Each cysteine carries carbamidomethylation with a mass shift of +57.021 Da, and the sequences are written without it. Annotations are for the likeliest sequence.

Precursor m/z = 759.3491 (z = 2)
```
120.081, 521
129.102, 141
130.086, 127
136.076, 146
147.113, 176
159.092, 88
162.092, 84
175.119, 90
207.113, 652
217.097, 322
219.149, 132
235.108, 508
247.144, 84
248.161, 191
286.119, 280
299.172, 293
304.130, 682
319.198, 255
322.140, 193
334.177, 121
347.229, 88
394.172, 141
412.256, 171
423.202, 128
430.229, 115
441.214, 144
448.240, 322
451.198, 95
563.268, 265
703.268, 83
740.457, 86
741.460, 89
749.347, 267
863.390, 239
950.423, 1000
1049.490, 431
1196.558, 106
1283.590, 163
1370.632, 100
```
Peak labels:
- 147.113: y1 +K
- 248.161: y2 +T
- 319.198: y3 +A
- 448.240: y4 +E
- 563.268: y5 +D
- 749.347: y6 +W
- 863.390: y7 +N
- 950.423: y8 +S
- 1049.490: y9 +V
- 1196.558: y10 +F
- 1283.590: y11 +S
- 1370.632: y12 +S
- 235.108: b2 +FS
- 322.140: b3 +S
- 129.102: y1-H2O
- 130.086: y1-NH3
- 430.229: y4-H2O
- 217.097: b2-H2O
- 304.130: b3-H2O
- 451.198: b4-H2O
- 207.113: a2
- 219.149: FV-CO internal
- 247.144: FV internal
- 334.177: SFV internal
- 120.081: imm. F
- 159.092: imm. W
First choice: FSSFVSNWDEATK
Probability correct: 0.99
Mods: none
Chemical formula: C69H96N16O23
Bond coverage: 12 of 12
From protein: Ribosomal L1 domain-containing protein 1 (RSL1D1, O76021)
Location: 264-276
Species: Homo sapiens
Measured neutral mass: 1516.684 Da
Residues whose order the peaks leave open: none

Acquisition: The sample derives from Homo sapiens. Sample details: clinical group: histologically normal; time: adult; material: CD4+ T cells; extract: basic reversed-phase peptide fractionation; method: basic reversed-phase fractionation, LTQ Orbitrap Elite; fraction: 20. Precursors were fragmented using HCD.